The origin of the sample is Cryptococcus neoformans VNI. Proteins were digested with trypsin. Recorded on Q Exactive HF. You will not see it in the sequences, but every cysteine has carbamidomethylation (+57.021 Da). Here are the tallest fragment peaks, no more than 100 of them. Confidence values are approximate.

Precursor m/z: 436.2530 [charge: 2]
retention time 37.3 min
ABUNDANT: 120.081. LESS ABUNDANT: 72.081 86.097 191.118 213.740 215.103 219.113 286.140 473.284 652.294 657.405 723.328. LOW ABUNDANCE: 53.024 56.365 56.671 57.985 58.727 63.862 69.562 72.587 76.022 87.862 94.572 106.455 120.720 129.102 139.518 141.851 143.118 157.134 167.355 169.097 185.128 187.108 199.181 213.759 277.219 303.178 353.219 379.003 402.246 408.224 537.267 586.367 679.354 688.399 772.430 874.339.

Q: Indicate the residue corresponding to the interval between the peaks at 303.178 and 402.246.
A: gap=99.068; residue=valine (V); residue mass=99.068

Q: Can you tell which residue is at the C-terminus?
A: That is arginine (R).

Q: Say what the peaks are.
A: y2 = 303.178; y3 = 402.246; y4 = 473.284; y5 = 586.367; y6 = 657.405; y7 = 772.430; b2 = 215.103; b3 = 286.140; a2 = 187.108; Imm-V = 72.081; Imm-L/I = 86.097

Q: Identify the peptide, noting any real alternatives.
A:
#1 VDALAVQR [99%]
Apparently also in the isolation window: FADENFK, 2+, precursor 435.70. Ions: b2 = 219.113; y3 = 408.224; y4 = 537.267; y5 = 652.294; y6 = 723.328